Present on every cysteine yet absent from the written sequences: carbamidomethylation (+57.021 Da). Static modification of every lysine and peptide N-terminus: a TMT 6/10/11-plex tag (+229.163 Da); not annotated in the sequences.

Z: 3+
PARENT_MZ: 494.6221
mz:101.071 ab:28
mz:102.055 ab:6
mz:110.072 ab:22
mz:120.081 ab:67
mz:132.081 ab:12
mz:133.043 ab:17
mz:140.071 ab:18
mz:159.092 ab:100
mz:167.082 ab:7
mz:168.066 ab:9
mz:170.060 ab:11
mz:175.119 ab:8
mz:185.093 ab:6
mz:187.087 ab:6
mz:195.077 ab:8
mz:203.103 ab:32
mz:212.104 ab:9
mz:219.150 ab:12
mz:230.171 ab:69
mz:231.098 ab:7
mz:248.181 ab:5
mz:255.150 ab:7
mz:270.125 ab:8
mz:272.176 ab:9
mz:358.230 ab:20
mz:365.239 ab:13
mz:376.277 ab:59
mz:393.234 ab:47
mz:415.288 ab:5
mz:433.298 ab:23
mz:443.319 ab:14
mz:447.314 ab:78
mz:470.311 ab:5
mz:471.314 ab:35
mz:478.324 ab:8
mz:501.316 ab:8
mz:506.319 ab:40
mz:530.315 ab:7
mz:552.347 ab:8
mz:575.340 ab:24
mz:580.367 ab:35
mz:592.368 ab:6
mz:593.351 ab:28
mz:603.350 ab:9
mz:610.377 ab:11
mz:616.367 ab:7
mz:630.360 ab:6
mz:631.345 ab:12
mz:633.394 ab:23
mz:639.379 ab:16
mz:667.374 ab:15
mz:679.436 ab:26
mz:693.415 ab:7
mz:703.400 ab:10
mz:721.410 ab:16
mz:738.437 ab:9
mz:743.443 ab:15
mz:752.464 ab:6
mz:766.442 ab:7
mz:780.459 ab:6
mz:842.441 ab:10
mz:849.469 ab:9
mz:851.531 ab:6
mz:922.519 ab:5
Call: YLSQQWAK, probability 0.99
Modified residues: only the fixed ones; Calculated monoisotopic mass: 1480.8444 Da; Precursor error: +0.1 ppm; Intensity explained: 50%; Bonds covered: 7 of 7; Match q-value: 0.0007; Protein match: General transcription factor IIF subunit 2 (GTF2F2, P13984); Location: 26-33; Order not fixed by the main ion series: none
Marked peaks:
y1	376.28
y2	447.31
y3	633.39
b1	393.23
b2	506.32
b3	593.35
b4	721.41
b5	849.47
y3-17	616.37
y4-18	743.44
b3-18	575.34
b4-18	703.40
a1	365.24
a2	478.32
a4	693.42
imm(Q)	101.07
imm(W)	159.09
intact tag	230.17

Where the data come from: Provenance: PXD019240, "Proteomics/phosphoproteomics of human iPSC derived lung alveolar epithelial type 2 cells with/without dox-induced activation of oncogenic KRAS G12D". The sample under study is from Homo sapiens. Conditions of this sample: strain: iPSC line with NKX2-1 GFP and SFTPC tdTomato reporters; material: iPSC-derived alveolar epithelial type 2 cells; genotype: doxycycline-inducible KRAS G12D in AAVS1; extract: whole proteome; tmt mix: doxycycline vs vehicle. Enzyme: trypsin. Mass spectrometer used: Q Exactive HF-X. Charge deconvolution was applied to those fragments whose charge was readable.